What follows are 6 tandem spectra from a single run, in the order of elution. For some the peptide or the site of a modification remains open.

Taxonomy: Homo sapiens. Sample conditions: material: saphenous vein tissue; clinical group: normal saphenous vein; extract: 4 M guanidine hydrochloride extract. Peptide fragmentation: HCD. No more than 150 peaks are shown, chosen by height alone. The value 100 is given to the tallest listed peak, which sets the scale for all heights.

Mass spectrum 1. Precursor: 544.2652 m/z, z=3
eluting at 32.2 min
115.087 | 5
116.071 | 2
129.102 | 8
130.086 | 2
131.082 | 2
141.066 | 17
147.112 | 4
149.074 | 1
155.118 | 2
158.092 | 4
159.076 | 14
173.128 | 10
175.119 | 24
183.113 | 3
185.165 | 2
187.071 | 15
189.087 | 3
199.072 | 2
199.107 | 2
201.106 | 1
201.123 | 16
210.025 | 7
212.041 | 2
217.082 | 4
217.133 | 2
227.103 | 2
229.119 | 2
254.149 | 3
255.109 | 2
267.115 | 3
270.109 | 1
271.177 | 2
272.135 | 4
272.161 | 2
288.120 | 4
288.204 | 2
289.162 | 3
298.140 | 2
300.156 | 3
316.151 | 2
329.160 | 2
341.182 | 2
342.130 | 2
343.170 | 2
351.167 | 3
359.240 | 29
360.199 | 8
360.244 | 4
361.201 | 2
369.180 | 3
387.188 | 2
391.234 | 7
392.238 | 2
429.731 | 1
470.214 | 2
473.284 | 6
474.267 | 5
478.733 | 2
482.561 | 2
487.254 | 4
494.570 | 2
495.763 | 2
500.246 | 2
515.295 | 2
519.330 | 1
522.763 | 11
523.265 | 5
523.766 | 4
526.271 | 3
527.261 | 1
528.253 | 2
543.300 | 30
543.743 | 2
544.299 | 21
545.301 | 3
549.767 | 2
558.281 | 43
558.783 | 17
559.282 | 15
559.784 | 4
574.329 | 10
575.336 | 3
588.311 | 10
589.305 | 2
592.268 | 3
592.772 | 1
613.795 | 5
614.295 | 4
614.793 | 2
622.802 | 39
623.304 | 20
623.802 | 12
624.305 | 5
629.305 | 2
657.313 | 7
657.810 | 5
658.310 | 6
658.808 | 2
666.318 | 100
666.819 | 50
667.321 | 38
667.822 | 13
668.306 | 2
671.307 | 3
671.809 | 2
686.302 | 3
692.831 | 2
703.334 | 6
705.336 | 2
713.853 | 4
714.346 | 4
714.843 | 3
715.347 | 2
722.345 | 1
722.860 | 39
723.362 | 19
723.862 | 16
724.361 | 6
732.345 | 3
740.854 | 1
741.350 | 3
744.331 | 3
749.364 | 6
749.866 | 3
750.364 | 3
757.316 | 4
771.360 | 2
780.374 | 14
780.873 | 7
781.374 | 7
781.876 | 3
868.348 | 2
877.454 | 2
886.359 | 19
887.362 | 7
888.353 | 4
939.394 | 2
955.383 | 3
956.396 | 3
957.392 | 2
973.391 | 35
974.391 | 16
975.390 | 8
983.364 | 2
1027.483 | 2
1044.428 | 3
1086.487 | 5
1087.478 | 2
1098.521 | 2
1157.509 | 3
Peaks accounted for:
* 158.092 = y(1)-NH3
* 159.076 = a(2)
* 173.128 = int LS-CO
* 175.119 = y(1)
* 183.113 = int LS-H2O
* 187.071 = b(2)
* 189.087 = int SE-CO
* 199.072 = int SE-H2O
* 201.123 = int LS
* 217.082 = int SE
* 229.119 = int DL
* 270.109 = int SEA-H2O
* 271.177 = y(2)-NH3
* 272.135 = int RN(+0.98)
* 272.161 = a(3)
* 288.120 = int SEA
* 288.204 = y(2)
* 298.140 = int DLS-H2O
* 300.156 = b(3)
* 316.151 = int DLS
* 343.170 = y(6)-H2O++
* 359.240 = y(3)
* 360.244 = y(3) isotope
* 369.180 = b(4)-H2O
* 387.188 = b(4)
* 474.267 = y(4)
* 478.733 = y(8)-NH3++
* 522.763 = y(9)++
* 523.265 = y(9)++ isotope
* 523.766 = y(9)++ 2nd isotope
* 549.767 = y(10)-NH3++
* 558.281 = y(10)++
* 558.783 = y(10)++ isotope
* 559.282 = y(10)++ 2nd isotope
* 559.784 = y(10)++ 3rd isotope
* 588.311 = y(5)
* 613.795 = y(11)-H2O++
* 614.295 = y(11)-H2O++ isotope
* 614.793 = y(11)-H2O++ 2nd isotope
* 622.802 = y(11)++
* 623.304 = y(11)++ isotope
* 623.802 = y(11)++ 2nd isotope
* 624.305 = y(11)++ 3rd isotope
* 657.313 = y(12)-H2O++
* 657.810 = y(12)-H2O++ isotope
* 658.310 = y(12)-H2O++ 2nd isotope
* 658.808 = y(12)-H2O++ 3rd isotope
* 666.318 = y(12)++
* 666.819 = y(12)++ isotope
* 667.321 = y(12)++ 2nd isotope
* 667.822 = y(12)++ 3rd isotope
* 703.334 = y(6)
* 713.853 = y(13)-H2O++
* 714.346 = y(13)-NH3++
* 714.843 = y(13)-NH3++ isotope
* 715.347 = y(13)-NH3++ 2nd isotope
* 722.860 = y(13)++
* 723.362 = y(13)++ isotope
* 723.862 = y(13)++ 2nd isotope
* 724.361 = y(13)++ 3rd isotope
* 780.374 = y(14)++
* 780.873 = y(14)++ isotope
* 781.374 = y(14)++ 2nd isotope
* 781.876 = y(14)++ 3rd isotope
* 1027.483 = y(9)-NH3
* 1098.521 = y(10)-NH3
* 1157.509 = b(11)
ID: ADLSEAANRN(+0.98)NDALR [good, 90%]; alternatively ADLSEAANRNN(+0.98)DALR [speculative, 5%]
Bond coverage: 12 of 14

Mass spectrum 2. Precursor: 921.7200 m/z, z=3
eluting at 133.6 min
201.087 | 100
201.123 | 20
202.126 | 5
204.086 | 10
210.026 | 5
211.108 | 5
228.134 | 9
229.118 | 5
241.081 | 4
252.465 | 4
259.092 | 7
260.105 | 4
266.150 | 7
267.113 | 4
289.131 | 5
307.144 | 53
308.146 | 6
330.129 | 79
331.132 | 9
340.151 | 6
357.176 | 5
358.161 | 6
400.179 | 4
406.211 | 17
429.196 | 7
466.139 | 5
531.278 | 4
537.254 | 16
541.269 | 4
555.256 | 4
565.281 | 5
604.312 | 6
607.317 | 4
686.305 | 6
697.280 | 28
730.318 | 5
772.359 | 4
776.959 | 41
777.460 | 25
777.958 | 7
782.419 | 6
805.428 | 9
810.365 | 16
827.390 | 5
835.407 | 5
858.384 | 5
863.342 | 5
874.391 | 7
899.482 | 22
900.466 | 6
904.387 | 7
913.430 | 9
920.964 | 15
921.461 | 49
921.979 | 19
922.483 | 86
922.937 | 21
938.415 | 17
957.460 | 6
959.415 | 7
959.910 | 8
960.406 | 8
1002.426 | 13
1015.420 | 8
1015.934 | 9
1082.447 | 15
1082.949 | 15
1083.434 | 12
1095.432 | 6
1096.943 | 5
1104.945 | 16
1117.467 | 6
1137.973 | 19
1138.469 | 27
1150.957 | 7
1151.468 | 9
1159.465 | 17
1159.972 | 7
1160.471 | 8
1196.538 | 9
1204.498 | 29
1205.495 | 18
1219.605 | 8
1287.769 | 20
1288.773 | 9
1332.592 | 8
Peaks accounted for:
* 289.131 = y(2)-H2O
* 307.144 = y(2)
* 308.146 = y(2) isotope
* 340.151 = int EEV-H2O
* 357.176 = int EVQ
* 358.161 = int EEV
* 406.211 = y(3)
* 537.254 = y(4)
* 697.280 = y(5)
* 810.365 = y(6)
* 1002.426 = y(16)++
* 1082.447 = y(17)++
* 1082.949 = y(17)++ isotope
* 1104.945 = b(18)-H2O++
* 1117.467 = y(8)
* 1137.973 = y(18)-NH3++
* 1138.469 = y(18)-NH3++ isotope
* 1204.498 = y(9)
* 1205.495 = y(9) isotope
* 1332.592 = y(10)
ID: (+43.01)-AEEVQC(+57.02)EGNSFHKSC(+57.02)FLC(+57.02)MVC(+57.02)K [tentative, 45%]; alternatively AEEVQC(+57.02)EGNSFHK(+43.01)SC(+57.02)FLC(+57.02)MVC(+57.02)K [tentative, 45%]

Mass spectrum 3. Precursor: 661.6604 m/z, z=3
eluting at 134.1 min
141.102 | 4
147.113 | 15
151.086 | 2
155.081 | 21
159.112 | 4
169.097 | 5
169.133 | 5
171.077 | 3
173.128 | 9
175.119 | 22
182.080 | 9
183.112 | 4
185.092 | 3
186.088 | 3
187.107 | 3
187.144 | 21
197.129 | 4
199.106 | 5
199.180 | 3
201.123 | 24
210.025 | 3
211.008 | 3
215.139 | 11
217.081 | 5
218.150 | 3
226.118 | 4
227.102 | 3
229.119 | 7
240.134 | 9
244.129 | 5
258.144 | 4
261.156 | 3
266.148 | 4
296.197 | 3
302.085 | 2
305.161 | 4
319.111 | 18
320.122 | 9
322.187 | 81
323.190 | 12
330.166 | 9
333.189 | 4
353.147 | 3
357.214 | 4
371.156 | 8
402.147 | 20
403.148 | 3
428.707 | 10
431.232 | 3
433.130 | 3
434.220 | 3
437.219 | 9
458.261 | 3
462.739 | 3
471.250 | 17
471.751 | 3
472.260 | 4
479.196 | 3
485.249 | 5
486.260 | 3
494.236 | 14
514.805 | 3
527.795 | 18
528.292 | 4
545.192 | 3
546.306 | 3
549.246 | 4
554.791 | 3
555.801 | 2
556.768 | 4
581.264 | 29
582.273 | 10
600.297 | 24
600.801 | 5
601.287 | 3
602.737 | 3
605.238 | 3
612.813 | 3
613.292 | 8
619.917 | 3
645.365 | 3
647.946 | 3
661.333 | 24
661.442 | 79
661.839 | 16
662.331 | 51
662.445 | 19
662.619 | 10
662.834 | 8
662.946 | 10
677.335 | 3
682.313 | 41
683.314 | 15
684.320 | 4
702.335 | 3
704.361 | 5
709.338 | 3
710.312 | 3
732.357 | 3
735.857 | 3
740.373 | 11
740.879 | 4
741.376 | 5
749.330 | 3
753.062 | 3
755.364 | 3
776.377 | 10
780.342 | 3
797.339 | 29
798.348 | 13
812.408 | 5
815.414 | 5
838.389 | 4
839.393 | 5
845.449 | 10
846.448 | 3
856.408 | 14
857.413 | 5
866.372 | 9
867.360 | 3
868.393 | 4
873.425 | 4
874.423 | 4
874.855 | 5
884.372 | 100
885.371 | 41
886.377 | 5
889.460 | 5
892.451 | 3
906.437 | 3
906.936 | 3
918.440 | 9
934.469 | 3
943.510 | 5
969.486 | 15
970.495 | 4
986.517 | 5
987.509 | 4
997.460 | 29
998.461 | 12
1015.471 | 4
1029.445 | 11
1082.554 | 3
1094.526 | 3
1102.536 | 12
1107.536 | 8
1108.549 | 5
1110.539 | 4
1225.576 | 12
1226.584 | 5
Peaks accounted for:
* 173.128 = int IS-CO
* 175.119 = y(1)
* 183.112 = int IS-H2O
* 201.123 = int IS
* 217.081 = int TD
* 229.119 = int DL
* 240.134 = int EK-H2O
* 244.129 = int KD
* 258.144 = int EK
* 305.161 = y(2)-NH3
* 320.122 = int GDF
* 322.187 = y(2)
* 323.190 = y(2) isotope
* 330.166 = int TDL
* 357.214 = int KDI
* 371.156 = b(3)-NH3
* 428.707 = b(7)-NH3++
* 437.219 = y(3)
* 485.249 = b(8)-NH3++
* 494.236 = y(4)
* 581.264 = y(5)
* 582.273 = y(5) isotope
* 613.292 = y(11)++
* 677.335 = y(12)++
* 682.313 = y(6)
* 683.314 = y(6) isotope
* 684.320 = y(6) 2nd isotope
* 797.339 = y(7)
* 798.348 = y(7) isotope
* 856.408 = b(7)-NH3
* 857.413 = b(7)-NH3 isotope
* 866.372 = y(8)-H2O
* 867.360 = y(8)-NH3
* 873.425 = b(7)
* 874.423 = b(7) isotope
* 884.372 = y(8)
* 885.371 = y(8) isotope
* 886.377 = y(8) 2nd isotope
* 906.437 = y(16)++
* 906.936 = y(16)++ isotope
* 969.486 = b(8)-NH3
* 970.495 = b(8)-NH3 isotope
* 986.517 = b(8)
* 997.460 = y(9)
* 998.461 = y(9) isotope
* 1110.539 = y(10)
* 1225.576 = y(11)
* 1226.584 = y(11) isotope
ID: (+43.01)-KTDLEKDIISDTSGDFR [firm, 99%]
Bond coverage: 13 of 16

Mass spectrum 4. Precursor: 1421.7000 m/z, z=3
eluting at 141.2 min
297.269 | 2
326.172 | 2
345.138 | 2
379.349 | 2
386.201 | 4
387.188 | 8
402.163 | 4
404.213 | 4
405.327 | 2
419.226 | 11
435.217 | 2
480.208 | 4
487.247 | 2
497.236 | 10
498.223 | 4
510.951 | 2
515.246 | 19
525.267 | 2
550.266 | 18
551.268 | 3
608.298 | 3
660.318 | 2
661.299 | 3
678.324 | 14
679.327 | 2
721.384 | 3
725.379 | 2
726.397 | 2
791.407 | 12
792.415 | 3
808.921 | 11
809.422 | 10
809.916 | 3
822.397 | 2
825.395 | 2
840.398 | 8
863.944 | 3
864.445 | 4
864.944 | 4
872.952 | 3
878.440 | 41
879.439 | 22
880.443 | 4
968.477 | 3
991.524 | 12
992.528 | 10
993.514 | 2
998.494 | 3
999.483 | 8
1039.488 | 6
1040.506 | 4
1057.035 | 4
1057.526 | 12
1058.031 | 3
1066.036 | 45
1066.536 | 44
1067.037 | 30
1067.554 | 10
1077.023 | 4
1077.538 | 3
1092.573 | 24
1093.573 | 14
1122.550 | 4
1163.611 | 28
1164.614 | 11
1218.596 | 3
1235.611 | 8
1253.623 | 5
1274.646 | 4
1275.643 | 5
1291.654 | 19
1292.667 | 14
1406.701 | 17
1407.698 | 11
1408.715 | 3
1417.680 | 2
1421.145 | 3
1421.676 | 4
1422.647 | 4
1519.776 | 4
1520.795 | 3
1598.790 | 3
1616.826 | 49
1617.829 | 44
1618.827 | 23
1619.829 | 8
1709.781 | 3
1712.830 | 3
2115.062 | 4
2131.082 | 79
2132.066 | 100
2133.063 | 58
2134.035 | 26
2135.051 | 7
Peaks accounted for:
* 326.172 = int PLD
* 345.138 = int TDQ
* 387.188 = int LGTD
* 402.163 = int GTDQ
* 419.226 = y(4)
* 525.267 = int PLDQA
* 550.266 = y(5)
* 551.268 = y(5) isotope
* 660.318 = y(6)-H2O
* 661.299 = y(6)-NH3
* 678.324 = y(6)
* 679.327 = y(6) isotope
* 791.407 = y(7)
* 792.415 = y(7) isotope
* 808.921 = y(15)++
* 809.422 = y(15)++ isotope
* 809.916 = y(15)++ 2nd isotope
* 863.944 = y(16)-H2O++
* 864.445 = y(16)-NH3++
* 864.944 = y(16)-NH3++ isotope
* 872.952 = y(16)++
* 878.440 = y(8)
* 879.439 = y(8) isotope
* 880.443 = y(8) 2nd isotope
* 991.524 = y(9)
* 992.528 = y(9) isotope
* 1057.035 = y(20)-H2O++
* 1057.526 = y(20)-NH3++
* 1058.031 = y(20)-NH3++ isotope
* 1066.036 = y(20)++
* 1066.536 = y(20)++ isotope
* 1067.037 = y(20)++ 2nd isotope
* 1092.573 = y(10)
* 1093.573 = y(10) isotope
* 1163.611 = y(11)
* 1164.614 = y(11) isotope
* 1274.646 = y(12)-NH3
* 1275.643 = y(12)-NH3 isotope
* 1291.654 = y(12)
* 1292.667 = y(12) isotope
* 1406.701 = y(13)
* 1407.698 = y(13) isotope
* 1519.776 = y(14)
* 1616.826 = y(15)
* 1617.829 = y(15) isotope
* 1618.827 = y(15) 2nd isotope
* 1619.829 = y(15) 3rd isotope
* 2131.082 = y(20)
ID: (+42.01)-SQQGMTAYGTRRHLYDPKLGTDQPLDQATISLQMGTNK [good, 90%]
Bond coverage: 14 of 37

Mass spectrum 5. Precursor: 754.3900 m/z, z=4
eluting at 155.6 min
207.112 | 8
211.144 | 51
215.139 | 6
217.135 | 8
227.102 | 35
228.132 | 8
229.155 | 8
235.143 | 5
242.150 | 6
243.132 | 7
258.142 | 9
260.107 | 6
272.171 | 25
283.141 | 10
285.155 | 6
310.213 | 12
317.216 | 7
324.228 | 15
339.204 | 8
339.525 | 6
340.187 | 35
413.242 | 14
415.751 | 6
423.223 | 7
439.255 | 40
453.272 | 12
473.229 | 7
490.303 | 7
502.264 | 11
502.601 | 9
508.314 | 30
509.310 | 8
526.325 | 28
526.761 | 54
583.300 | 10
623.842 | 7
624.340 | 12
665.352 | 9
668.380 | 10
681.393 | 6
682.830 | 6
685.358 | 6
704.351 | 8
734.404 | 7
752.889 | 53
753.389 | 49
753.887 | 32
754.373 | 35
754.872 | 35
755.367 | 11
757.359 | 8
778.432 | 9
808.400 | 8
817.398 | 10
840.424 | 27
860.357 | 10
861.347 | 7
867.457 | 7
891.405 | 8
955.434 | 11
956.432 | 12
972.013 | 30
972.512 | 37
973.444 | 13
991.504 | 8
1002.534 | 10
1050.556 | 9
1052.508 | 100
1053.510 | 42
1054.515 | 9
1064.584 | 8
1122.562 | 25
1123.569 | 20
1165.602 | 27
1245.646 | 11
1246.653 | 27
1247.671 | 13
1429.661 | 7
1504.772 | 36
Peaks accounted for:
* 310.213 = int IVP
* 324.228 = int ILP
* 340.187 = int PEI
* 439.255 = int PIVE
* 453.272 = int PEIL
* 502.264 = y(13)+++
* 502.601 = y(13)+++ isotope
* 526.761 = y(9)++
* 583.300 = y(10)++
* 665.352 = int PIVEPE
* 668.380 = y(5)
* 704.351 = y(12)++
* 808.400 = y(14)-H2O++
* 817.398 = y(14)++
* 840.424 = y(7)
* 860.357 = b(8)
* 955.434 = b(9)-H2O
* 956.432 = b(9)-NH3
* 972.013 = y(17)++
* 972.512 = y(17)++ isotope
* 973.444 = b(9)
* 1052.508 = y(9)
* 1053.510 = y(9) isotope
* 1054.515 = y(9) 2nd isotope
* 1165.602 = y(10)
* 1504.772 = y(13)
ID: ASIC(+57.02)QQN(+0.98)GIVPIVEPEILPDGDHDLKR [fair, 70%]; alternatively ASIC(+57.02)QQ(+0.98)NGIVPIVEPEILPDGDHDLKR [speculative, 10%]; alternatively ASIC(+57.02)Q(+0.98)QNGIVPIVEPEILPDGDHDLKR [speculative, 10%]

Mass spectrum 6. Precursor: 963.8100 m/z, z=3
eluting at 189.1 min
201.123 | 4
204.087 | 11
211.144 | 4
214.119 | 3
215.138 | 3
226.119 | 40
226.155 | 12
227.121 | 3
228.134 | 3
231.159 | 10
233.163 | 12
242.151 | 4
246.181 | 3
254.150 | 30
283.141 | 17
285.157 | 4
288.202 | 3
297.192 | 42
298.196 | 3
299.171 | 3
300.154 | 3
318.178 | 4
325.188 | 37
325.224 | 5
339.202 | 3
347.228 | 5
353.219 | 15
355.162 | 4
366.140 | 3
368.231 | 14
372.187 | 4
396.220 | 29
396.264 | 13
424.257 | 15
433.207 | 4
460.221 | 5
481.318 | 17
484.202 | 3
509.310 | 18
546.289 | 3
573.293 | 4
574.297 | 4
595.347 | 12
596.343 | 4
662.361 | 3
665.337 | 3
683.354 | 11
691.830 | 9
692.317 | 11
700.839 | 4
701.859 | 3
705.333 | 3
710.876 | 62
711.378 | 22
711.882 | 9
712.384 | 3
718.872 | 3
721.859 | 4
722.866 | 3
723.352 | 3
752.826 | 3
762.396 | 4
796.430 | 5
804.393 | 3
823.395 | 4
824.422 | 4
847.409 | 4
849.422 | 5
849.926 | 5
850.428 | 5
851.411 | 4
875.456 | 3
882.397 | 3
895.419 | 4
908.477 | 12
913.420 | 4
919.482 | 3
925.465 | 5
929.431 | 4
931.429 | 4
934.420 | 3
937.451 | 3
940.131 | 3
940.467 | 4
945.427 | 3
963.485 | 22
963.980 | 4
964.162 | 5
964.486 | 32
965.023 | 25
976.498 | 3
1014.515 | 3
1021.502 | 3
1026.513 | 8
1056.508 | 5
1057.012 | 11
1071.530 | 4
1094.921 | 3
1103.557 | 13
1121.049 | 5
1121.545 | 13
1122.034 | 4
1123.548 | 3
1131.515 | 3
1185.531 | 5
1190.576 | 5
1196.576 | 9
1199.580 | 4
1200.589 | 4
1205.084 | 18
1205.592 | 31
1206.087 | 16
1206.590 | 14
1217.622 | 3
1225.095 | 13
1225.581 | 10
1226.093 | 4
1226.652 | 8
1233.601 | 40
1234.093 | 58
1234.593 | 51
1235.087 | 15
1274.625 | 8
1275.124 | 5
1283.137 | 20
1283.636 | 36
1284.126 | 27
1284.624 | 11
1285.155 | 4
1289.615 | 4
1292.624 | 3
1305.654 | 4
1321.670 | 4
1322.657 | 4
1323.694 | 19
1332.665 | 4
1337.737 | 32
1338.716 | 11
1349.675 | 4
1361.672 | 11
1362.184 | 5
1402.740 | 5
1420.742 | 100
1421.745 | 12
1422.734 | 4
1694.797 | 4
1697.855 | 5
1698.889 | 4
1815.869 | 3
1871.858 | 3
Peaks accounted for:
* 226.119 = b(3)
* 227.121 = b(3) isotope
* 246.181 = y(2)
* 254.150 = int PGV
* 297.192 = a(4)
* 298.196 = a(4) isotope
* 300.154 = int ADI
* 325.188 = b(4)
* 347.228 = y(3)
* 353.219 = int PGVV
* 355.162 = int GPAE
* 396.264 = a(5)
* 424.257 = b(5)
* 484.202 = int PAEAD
* 595.347 = y(5)
* 824.422 = y(7)
* 849.422 = y(14)++
* 849.926 = y(14)++ isotope
* 850.428 = y(14)++ 2nd isotope
* 1056.508 = y(18)++
* 1057.012 = y(18)++ isotope
* 1121.049 = y(19)++
* 1196.576 = y(21)-NH3++
* 1205.084 = y(21)++
* 1205.592 = y(21)++ isotope
* 1206.087 = y(21)++ 2nd isotope
* 1206.590 = y(21)++ 3rd isotope
* 1225.095 = y(22)-NH3++
* 1233.601 = y(22)++
* 1234.093 = y(22)++ isotope
* 1234.593 = y(22)++ 2nd isotope
* 1235.087 = y(22)++ 3rd isotope
* 1274.625 = y(23)-NH3++
* 1275.124 = y(23)-NH3++ isotope
* 1283.137 = y(23)++
* 1283.636 = y(23)++ isotope
* 1305.654 = y(11)-NH3
* 1321.670 = b(14)-H2O
* 1322.657 = y(11)
* 1332.665 = y(24)++
* 1697.855 = y(14)
ID: APGVVGPAEADIDFDIIRNDNDTFTVK [good, 90%]
Bond coverage: 12 of 26